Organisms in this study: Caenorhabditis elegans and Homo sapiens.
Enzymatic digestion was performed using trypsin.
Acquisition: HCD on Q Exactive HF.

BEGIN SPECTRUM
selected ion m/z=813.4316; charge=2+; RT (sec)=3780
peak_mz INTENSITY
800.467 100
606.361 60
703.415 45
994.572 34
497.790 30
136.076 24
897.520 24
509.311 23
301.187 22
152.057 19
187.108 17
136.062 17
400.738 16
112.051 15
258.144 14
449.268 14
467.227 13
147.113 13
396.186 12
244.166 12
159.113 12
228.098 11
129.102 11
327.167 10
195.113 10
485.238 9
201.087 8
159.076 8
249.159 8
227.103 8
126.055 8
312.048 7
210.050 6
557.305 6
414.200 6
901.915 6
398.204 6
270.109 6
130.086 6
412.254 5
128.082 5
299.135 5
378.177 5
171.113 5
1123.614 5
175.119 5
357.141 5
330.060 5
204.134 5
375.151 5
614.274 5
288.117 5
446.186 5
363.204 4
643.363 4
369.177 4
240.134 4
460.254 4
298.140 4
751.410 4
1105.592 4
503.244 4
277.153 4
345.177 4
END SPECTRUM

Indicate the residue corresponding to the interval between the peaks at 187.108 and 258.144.
Peak-to-peak difference 71.036; matches alanine (A), residue mass 71.037.

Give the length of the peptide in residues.
Residue count: 17.

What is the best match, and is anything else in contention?
1) SVASSAEPPPPPPPAPK	secure

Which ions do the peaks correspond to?
129.102 y1-H2O, 130.086 y1-NH3, 147.113 y1, 159.076 int. AS, 159.113 a2, 171.113 int. VA, 187.108 b2, 195.113 int. PP, 201.087 int. AE, 227.103 int. EP, 240.134 b3-H2O, 244.166 y2, 258.144 b3, 270.109 int. SAE-H2O, 288.117 int. SAE, 298.140 int. AEP, 327.167 b4-H2O, 345.177 b4, 363.204 int. PPPA, 375.151 int. SSAE, 400.738 y8++, 412.254 y4, 414.200 b5-H2O, 449.268 y9++, 460.254 int. PPPPA, 485.238 b6-H2O, 497.790 y10++, 503.244 b6, 509.311 y5, 557.305 int. PPPPPA, 606.361 y6, 614.274 b7-H2O, 703.415 y7, 800.467 y8, 897.520 y9, 994.572 y10, 1123.614 y11

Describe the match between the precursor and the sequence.
Calculation gives m/z 813.4303, hence an error of +1.6 ppm.

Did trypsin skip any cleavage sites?
Count: 0.

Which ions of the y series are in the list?
y1, y2, y4, y5, y6, y7, y8, y9, y10 and y11.